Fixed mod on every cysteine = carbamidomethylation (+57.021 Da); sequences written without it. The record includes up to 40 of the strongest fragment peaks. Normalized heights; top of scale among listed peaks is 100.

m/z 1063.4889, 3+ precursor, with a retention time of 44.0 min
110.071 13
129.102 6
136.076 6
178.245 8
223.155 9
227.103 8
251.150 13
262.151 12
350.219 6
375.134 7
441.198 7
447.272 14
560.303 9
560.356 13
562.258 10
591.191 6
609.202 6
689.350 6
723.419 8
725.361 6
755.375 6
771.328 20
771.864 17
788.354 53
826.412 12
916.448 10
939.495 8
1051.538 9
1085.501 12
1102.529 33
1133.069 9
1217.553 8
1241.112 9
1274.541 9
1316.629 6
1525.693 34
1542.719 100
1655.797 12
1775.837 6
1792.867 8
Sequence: MDQSM[Oxidation]VTDYPLVHIPEVDWKPENGESR, probability 0.90; or M[Oxidation]DQSMVTDYPLVHIPEVDWKPENGESR, probability 0.10
Theoretical neutral mass: 3187.4591 Da
Bonds covered: 15 of 26
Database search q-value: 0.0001
Precursor neutral mass: 3187.445 Da
Order not fixed by the main ion series: M1-Q3, S4-M5, T7-D8, P10-V12, P15-E16, P21-E22, N23-E25, S26-R27
Peak assignments for the first candidate: 110.071 (imm(H)), 136.076 (imm(Y)), 223.155 (internal-HI-CO), 227.103 (internal-PE), 251.150 (internal-HI), 262.151 (y2), 350.219 (internal-LVH), 375.134 (b3), 441.198 (internal-PEVD), 447.272 (internal-PLVH), 560.356 (internal-PLVHI), 562.258 (y5), 591.191 (b5-H2O), 609.202 (b5), 755.375 (internal-PEVDWK), 771.328 (y7-NH3), 771.864 (y13^2+), 788.354 (y7), 916.448 (y8), 1051.538 (y18^2+), 1085.501 (y9-NH3), 1102.529 (y9), 1133.069 (y19^2+), 1217.553 (y10), 1241.112 (y21^2+), 1316.629 (y11), 1525.693 (y13-NH3), 1542.719 (y13), 1655.797 (y14), 1775.837 (y15-NH3), 1792.867 (y15)

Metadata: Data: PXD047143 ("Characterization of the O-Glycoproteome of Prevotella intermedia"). Species of origin: Prevotella intermedia ATCC 25611 = DSM 20706. Prevotella intermedia was fractionated into membrane, soluble, detergent-extracted inner membrane and outer membrane vesicle samples to characterise its O-glycoproteome. Some membrane and vesicle samples were partially deglycosylated with trifluoromethanesulfonic acid. Proteins were separated by SDS-PAGE into 12 gel segments, digested and analysed by LC-MS/MS. Sample details: strain: ATCC 25611. The peptides come from proteins digested with trypsin. Spectra from Orbitrap Fusion Lumos.